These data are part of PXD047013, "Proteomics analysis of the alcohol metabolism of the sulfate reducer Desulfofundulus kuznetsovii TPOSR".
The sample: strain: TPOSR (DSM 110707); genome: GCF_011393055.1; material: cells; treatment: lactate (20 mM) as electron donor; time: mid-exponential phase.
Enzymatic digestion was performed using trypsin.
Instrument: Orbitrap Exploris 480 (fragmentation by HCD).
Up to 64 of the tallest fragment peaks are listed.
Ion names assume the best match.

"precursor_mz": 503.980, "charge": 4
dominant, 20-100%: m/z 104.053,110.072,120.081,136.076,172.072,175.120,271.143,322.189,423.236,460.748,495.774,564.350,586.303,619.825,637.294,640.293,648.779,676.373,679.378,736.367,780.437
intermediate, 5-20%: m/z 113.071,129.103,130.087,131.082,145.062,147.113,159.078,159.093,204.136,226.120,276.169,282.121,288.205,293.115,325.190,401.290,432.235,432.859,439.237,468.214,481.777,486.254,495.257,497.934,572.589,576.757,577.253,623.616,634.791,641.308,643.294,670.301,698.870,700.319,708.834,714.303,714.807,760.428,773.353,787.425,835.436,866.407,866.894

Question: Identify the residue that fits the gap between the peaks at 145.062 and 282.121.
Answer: Delta = 137.059; match: histidine (H) (residue mass 137.059).

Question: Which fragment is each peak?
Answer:
y1 +R 175.120
y2 +T 276.169
y3 +F 423.236
y4 +Y 586.303
y9^2 640.293
y10^2 +H 708.834
y11^2 +E 773.353
y12^2 +W 866.407
y13^3 +H 623.616
b2 +SG 145.062
b3 +H 282.121
b10^2 648.779
b10^3 432.859
b11^2 +M 714.303
y5-NH3 700.319
immonium M 104.053
immonium H 110.072
immonium F 120.081
immonium Y 136.076
immonium W 159.093
b11^2+i 714.807

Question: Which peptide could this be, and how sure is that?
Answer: SGHWEHYRENMYFTR (0.99)
Likely co-fragmented peptide: GNVVAEDFR, charge 2, m/z 503.75; its peaks: b2 172.072, b3 271.143, y2 322.189, y5 637.294, y6 736.367, y7 835.436